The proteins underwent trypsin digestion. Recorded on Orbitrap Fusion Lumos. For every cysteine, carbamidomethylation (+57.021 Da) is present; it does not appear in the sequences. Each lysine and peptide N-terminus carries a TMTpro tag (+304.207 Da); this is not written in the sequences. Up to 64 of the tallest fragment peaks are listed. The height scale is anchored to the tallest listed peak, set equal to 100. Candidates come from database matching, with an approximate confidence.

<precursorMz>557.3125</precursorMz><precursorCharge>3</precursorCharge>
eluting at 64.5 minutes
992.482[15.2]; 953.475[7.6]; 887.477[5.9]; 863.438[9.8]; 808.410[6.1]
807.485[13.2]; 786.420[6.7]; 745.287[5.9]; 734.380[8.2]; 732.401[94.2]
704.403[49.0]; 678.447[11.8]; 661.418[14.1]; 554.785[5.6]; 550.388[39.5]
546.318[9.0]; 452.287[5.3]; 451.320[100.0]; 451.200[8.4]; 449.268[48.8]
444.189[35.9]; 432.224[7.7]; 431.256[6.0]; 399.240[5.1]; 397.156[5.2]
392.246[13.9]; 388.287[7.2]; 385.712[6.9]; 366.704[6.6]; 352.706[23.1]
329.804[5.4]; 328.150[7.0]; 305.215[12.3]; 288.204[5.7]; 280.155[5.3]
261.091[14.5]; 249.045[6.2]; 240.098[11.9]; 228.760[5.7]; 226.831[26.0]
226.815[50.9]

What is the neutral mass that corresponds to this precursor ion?
Subtract 1.00728 from the m/z and multiply the result by 3: 1668.916 Da.

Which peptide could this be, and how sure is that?
SGPWMEQVK (prob. 99%)

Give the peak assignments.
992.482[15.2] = b6; 953.475[7.6] = unassigned; 887.477[5.9] = unassigned; 863.438[9.8] = b5; 808.410[6.1] = unassigned
807.485[13.2] = y4; 786.420[6.7] = unassigned; 745.287[5.9] = unassigned; 734.380[8.2] = unassigned; 732.401[94.2] = b4
704.403[49.0] = a4; 678.447[11.8] = y3; 661.418[14.1] = y3-NH3; 554.785[5.6] = unassigned; 550.388[39.5] = y2
546.318[9.0] = b3; 452.287[5.3] = unassigned; 451.320[100.0] = y1; 451.200[8.4] = unassigned; 449.268[48.8] = b2
444.189[35.9] = unassigned; 432.224[7.7] = unassigned; 431.256[6.0] = b2-H2O; 399.240[5.1] = unassigned; 397.156[5.2] = unassigned
392.246[13.9] = b1; 388.287[7.2] = unassigned; 385.712[6.9] = unassigned; 366.704[6.6] = unassigned; 352.706[23.1] = unassigned
329.804[5.4] = unassigned; 328.150[7.0] = unassigned; 305.215[12.3] = intact tag; 288.204[5.7] = unassigned; 280.155[5.3] = unassigned
261.091[14.5] = int ME; 249.045[6.2] = unassigned; 240.098[11.9] = unassigned; 228.760[5.7] = unassigned; 226.831[26.0] = unassigned
226.815[50.9] = unassigned

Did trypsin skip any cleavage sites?
Missed cleavages: none.

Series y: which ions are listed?
y1, y2, y3 and y4.

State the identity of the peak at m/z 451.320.
m/z 451.320 = y1; the last residue (K), charge 1+.